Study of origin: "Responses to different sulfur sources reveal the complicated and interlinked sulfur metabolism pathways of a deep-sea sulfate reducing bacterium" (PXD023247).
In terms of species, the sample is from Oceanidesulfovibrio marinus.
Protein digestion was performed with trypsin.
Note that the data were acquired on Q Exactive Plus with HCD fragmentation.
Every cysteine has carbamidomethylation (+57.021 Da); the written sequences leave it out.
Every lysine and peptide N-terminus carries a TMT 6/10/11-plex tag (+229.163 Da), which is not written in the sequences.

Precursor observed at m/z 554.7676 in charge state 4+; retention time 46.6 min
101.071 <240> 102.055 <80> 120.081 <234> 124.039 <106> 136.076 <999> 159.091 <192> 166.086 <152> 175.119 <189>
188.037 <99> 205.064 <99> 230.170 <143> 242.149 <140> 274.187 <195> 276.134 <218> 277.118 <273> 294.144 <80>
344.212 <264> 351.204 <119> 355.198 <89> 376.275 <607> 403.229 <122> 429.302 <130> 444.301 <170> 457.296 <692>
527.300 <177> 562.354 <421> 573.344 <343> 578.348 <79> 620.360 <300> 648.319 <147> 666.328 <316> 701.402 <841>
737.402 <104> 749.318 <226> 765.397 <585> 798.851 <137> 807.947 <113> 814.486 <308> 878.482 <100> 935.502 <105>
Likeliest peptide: NIYVGNLPWSASEDEVR with a calcium ion in place of two protons (+37.947 Da) (unlocalised) (40%)
Measured neutral mass: 2215.041 Da
Peak labels: 175.119 (y1 +R); 274.187 (y2 +V); 403.229 (y3 +E); 749.318 (y13++); 798.851 (y14++ +V); 344.212 (b1 +N); 457.296 (b2 +I); 620.360 (b3 +Y); 429.302 (a2); 102.055 (E immonium); 136.076 (Y immonium); 159.091 (W immonium); 230.170 (cleaved tag)